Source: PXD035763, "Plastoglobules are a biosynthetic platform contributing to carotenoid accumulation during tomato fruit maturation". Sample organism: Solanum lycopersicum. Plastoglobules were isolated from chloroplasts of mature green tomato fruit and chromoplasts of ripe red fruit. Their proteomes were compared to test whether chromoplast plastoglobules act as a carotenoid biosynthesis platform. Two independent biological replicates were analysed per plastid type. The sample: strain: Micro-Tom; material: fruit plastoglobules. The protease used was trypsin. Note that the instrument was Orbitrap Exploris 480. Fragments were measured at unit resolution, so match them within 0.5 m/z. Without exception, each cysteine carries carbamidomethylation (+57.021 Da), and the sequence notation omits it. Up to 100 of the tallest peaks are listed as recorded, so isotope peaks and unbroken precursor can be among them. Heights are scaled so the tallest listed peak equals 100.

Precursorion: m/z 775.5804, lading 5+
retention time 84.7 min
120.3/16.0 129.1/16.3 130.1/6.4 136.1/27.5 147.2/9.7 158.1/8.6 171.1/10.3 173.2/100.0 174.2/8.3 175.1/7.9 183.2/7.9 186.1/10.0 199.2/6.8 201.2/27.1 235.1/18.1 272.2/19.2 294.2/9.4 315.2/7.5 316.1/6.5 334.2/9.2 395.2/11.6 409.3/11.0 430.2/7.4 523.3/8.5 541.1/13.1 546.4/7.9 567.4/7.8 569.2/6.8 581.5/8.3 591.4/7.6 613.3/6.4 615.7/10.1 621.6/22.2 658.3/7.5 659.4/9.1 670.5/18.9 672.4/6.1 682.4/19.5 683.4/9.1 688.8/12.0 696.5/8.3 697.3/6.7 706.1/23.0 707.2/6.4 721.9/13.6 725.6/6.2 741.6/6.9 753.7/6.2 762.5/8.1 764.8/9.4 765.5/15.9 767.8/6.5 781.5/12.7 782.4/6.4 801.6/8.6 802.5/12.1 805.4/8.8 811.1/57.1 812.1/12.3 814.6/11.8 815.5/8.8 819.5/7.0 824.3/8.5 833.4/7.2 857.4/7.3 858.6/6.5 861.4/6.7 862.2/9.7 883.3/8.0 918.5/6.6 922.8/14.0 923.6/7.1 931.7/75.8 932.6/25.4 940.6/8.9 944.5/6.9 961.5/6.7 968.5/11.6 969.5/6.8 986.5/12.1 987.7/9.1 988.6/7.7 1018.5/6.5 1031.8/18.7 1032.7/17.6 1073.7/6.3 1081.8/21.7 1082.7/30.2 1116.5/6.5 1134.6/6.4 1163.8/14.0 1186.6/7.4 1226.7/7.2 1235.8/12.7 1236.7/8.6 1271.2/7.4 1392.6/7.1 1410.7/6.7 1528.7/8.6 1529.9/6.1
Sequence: TVNADELDKAEFAGSYTSLPHVHGSNTNHVTSVTFK, 99%
Chemical formula: C169H257N47O58
Calculated monoisotopic mass: 3872.8606 Da
Precursor mass error: +1.3 ppm
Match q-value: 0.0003
Observed mass: 3872.866 Da
Ion assignments: 173.2 (a2), 931.7 (y17(2+)), 136.1 (imm. Y), 201.2 (b2), 682.4 (y6), 1031.8 (y19(2+)), 129.1 (y1-H2O), 120.3 (imm. F), 1163.8 (y21(2+) or y32(3+)), 721.9 (y20(3+)), 781.5 (y7), 1235.8 (y23(2+)), 986.5 (b9), 814.6 (y15(2+)), 395.2 (y3), 968.5 (b9-H2O), 147.2 (y1), 294.2 (y2), 683.4 (y6 13C), 987.7 (b9 13C), 805.4 (y22(3+)), 1528.7 (y14), 824.3 (y23(3+)), 581.5 (y5), 696.5 (y13(2+)), 883.3 (y16(2+)), 183.2 (b2-H2O), 567.4 (y10(2+)), 315.2 (b3), 1186.6 (b11), 1226.7 (y23-H2O(2+)), 918.5 (y8), 1116.5 (y10-NH3), 613.3 (b6-NH3), 782.4 (y7 13C), 1529.9 (y14 13C)